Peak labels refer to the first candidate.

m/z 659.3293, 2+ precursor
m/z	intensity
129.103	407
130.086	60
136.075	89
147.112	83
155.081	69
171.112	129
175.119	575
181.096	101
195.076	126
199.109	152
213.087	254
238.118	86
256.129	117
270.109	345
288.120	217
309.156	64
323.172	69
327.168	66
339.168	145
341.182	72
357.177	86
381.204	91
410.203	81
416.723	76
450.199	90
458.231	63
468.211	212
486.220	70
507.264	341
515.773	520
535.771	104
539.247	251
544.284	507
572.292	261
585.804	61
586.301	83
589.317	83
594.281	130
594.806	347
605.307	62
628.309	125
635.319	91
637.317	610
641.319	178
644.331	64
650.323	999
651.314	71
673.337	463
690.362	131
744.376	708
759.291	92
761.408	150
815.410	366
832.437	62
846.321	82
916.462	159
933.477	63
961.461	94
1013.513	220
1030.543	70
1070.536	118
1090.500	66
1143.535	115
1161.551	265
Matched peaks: 175.119 is y1 +R | 589.317 is y5 | 690.362 is y6 +T | 761.408 is y7 +A | 381.204 is y7++ | 832.437 is y8 +A | 416.723 is y8++ | 933.477 is y9 +T | 1030.543 is y10 +P | 515.773 is y10++ | 544.284 is y11++ +G | 594.806 is y12++ +T | 288.120 is b3 +[Acetyl]-STG | 486.220 is b5 +PT | 1143.535 is b12 | 572.292 is y5-NH3 | 673.337 is y6-NH3 | 744.376 is y7-NH3 | 815.410 is y8-NH3 | 916.462 is y9-NH3 | 1013.513 is y10-NH3 | 507.264 is y10-NH3++ | 1070.536 is y11-NH3 | 535.771 is y11-NH3++ | 585.804 is y12-H2O++ | 586.301 is y12-NH3++ | 213.087 is b2-H2O | 270.109 is b3-H2O | 468.211 is b5-H2O | 539.247 is b6-H2O | 650.323 is precursor-H2O++ | 155.081 is internal GP | 171.112 is internal PT-CO | 181.096 is internal PT-H2O | 199.109 is internal PT | 238.118 is internal TGP-H2O | 256.129 is internal TGP | 327.168 is internal GPTA | 341.182 is internal PTAA | 357.177 is internal TGPT
Peptide: [Acetyl]-STGPTAATGSNRR
Chance of being right: 99%
Modifications: acetylation on the N-terminus | Calculated mass: 1316.6433 Da | Backbone bonds with an ion: 9 of 12 | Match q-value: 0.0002 | From protein: Vesicle-associated membrane protein 3 (VAMP3, Q15836) | Protein positions: 2-14 | Protein's organism: Homo sapiens

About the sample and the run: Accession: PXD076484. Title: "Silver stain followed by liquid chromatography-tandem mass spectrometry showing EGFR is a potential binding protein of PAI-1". Species of origin: Homo sapiens. Cleavage enzyme: trypsin. Data were collected with HCD fragmentation on Q Exactive Plus.